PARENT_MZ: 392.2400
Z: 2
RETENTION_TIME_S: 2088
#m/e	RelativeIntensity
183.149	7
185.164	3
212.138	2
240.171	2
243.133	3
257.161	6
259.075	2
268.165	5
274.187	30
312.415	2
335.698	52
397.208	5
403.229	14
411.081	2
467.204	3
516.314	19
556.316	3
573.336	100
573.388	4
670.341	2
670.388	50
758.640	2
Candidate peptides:
* IPGIEVR | very high, 99%
Modifications: none
Molecular formula: C35H62N10O10
Monoisotopic mass: 782.4650 Da
Mass error: +0.5 ppm
Precursor neutral mass: 782.465 Da
Order not shown by the fragments: V6-R7
Assigned peaks:
a2	183.149
a3	240.171
internal IE	243.133
y2-NH3	257.161
b3	268.165
y2	274.187
y6 2+	335.698
internal PGIE	397.208
y3	403.229
y4	516.314
y5	573.336
y6	670.388

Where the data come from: Sample from Chlorobaculum tepidum TLS. Proteins were digested with trypsin. Note that fragmentation was by HCD.